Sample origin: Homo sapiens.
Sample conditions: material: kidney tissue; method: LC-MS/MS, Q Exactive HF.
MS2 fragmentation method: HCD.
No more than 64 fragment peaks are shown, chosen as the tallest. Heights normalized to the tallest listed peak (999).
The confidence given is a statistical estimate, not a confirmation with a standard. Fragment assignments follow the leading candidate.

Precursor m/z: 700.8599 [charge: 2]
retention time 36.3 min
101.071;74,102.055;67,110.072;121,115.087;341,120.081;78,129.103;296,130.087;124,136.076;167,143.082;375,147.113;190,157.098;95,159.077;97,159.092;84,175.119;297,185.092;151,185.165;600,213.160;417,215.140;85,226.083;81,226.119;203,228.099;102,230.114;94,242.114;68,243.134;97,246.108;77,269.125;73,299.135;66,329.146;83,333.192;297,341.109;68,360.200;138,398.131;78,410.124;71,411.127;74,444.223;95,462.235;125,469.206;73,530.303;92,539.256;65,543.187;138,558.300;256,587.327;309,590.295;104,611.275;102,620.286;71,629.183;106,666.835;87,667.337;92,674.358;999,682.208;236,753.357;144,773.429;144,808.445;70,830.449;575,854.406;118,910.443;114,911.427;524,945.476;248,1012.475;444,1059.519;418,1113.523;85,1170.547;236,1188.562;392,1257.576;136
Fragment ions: 175.119 y1; 360.200 y3; 530.303 y5; 587.327 y6; 674.358 y7; 773.429 y8; 830.449 y9; 945.476 y10; 1059.519 y11; 1188.562 y12; 213.160 b2; 1170.547 y12-H2O; 185.165 a2; 129.103 internal GV-CO; 157.098 internal GV; 215.140 internal LE-CO; 243.134 internal LE; 101.071 imm. Q; 102.055 imm. E
Match: VLENDGVSGGLGQR
Match confidence: firm, 99%
Mods: none | Calculated monoisotopic mass: 1399.7056 Da | Precursor mass error: -0.2 ppm | Intensity explained: 47% | Backbone bonds with an ion: 10 of 13 | From protein: Ubiquitin carboxyl-terminal hydrolase 10 (USP10, Q14694) | Order not shown by the fragments: V1-L2, G10-L11, G12-Q13